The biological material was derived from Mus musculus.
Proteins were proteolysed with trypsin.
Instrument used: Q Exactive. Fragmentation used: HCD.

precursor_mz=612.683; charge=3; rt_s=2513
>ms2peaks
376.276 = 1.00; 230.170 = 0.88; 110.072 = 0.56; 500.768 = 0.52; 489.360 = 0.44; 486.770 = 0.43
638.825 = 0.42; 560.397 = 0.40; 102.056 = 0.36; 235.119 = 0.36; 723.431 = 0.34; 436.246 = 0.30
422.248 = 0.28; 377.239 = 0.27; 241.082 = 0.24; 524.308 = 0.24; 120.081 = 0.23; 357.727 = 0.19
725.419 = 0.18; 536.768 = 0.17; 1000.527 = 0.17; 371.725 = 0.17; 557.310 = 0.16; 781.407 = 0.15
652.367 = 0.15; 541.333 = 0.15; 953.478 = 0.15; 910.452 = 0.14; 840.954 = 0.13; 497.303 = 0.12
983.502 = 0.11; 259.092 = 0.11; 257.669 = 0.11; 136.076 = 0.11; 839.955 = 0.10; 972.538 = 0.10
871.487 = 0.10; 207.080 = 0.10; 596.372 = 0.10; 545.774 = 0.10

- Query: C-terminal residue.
  Lysine, written K.

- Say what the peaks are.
  376.28 [y1]; 489.36 [y2]; 560.40 [y3]; 723.43 [y4]; 257.67 [b2²⁺]; 371.73 [b4²⁺]; 871.49 [b5]; 436.25 [b5²⁺]; 1000.53 [b6]; 500.77 [b6²⁺]; 557.31 [b7²⁺]; 638.83 [b8²⁺]; 497.30 [b2-NH3]; 596.37 [b3-NH3]; 725.42 [b4-NH3]; 983.50 [b6-NH3]; 972.54 [a6]; 241.08 [internal EE-H2O]; 259.09 [internal EE]; 102.06 [E immonium]; 230.17 [tag ion]

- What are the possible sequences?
  [TMT6plex]-RQVEEEIM[Dioxidation]ALK[TMT6plex]
Conf.: probable

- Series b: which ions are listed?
  b2, b4, b5, b6, b7 and b8.